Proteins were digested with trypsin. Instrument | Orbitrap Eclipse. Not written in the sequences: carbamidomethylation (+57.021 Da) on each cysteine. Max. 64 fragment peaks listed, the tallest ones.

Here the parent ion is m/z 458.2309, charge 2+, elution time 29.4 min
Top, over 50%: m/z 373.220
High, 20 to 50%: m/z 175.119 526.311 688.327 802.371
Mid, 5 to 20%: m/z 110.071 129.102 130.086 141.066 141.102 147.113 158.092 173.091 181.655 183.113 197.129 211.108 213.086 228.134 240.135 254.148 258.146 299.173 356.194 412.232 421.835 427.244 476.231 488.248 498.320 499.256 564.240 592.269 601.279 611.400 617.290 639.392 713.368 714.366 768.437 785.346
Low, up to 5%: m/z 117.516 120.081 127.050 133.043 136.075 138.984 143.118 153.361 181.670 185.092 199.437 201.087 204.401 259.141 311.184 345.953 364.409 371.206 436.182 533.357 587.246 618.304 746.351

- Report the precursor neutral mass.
  Applying (m/z − 1.00728) × 2 yields 914.447 Da.

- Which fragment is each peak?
  158.092 is y1-NH3, 173.091 is int. AE-CO, 175.119 is y1, 185.092 is int. DP-CO, 201.087 is int. AE, 211.108 is b2-NH3, 213.086 is int. DP, 228.134 is b2, 259.141 is y2-NH3, 299.173 is b3, 356.194 is y3-NH3, 373.220 is y3, 488.248 is y4, 617.290 is y5, 688.327 is y6, 785.346 is y7-NH3, 802.371 is y7

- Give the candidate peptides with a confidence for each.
  LNAEDPTR
Estimated probability: 0.99
Could also be: none found

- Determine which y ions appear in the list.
  y1, y3, y4, y5, y6 and y7.

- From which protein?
  L-serine dehydratase (sdaA, P9WGT5), residues 248 to 255.